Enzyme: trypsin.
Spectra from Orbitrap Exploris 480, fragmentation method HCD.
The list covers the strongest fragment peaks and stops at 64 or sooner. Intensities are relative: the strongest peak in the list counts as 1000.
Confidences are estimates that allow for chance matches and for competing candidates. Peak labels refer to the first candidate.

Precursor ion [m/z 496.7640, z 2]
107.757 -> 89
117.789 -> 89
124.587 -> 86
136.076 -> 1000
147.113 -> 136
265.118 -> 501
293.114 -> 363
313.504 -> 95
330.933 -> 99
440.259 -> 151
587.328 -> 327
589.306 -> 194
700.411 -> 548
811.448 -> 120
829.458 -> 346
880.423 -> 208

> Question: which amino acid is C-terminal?
K, lysine.

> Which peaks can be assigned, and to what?
147.113 → y1 +K
440.259 → y4 +HGV
587.328 → y5 +F
700.411 → y6 +I
829.458 → y7 +E
293.114 → b2 +YE
811.448 → y7-H2O
265.118 → a2
136.076 → Y immonium

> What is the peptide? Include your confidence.
YEIFHGVK 0.99

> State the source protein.
Chaperone protein ClpB (clpB, A0A4P9C3N4), residues 362 to 369.